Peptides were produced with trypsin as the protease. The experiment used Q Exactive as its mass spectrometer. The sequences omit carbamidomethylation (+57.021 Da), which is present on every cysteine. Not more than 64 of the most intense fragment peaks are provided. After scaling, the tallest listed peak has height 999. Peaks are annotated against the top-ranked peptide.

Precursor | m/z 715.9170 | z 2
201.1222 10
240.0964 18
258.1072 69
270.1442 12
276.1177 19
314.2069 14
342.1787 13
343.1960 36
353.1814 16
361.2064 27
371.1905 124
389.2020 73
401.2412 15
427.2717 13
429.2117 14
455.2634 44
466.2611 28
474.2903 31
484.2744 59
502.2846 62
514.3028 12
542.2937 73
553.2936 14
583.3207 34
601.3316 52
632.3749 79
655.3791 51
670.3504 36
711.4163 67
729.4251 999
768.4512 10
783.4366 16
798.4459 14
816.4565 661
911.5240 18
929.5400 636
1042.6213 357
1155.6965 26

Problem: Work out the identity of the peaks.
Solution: 632.3749 is y5 | 729.4251 is y6 | 816.4565 is y7 | 929.5400 is y8 | 1042.6213 is y9 | 1155.6965 is y10 | 276.1177 is b3 | 389.2020 is b4 | 502.2846 is b5 | 798.4459 is y7-H2O | 911.5240 is y8-H2O | 258.1072 is b3-H2O | 371.1905 is b4-H2O | 484.2744 is b5-H2O | 361.2064 is a4 | 474.2903 is a5 | 201.1222 is internal SL | 314.2069 is internal SLI | 342.1787 is internal PPF | 429.2117 is internal SPPF | 455.2634 is internal PPFI | 583.3207 is internal PPFIQ

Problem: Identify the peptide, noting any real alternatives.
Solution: TSSLIISPPFIQK
Confidence in the match: firm, 99%

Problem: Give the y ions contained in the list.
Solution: y5, y6, y7, y8, y9 and y10.

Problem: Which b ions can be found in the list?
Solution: b3, b4 and b5.

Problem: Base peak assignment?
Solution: Peak at m/z 729.4251, assigned y6: the last 6 residues (PPFIQK), charge 1+.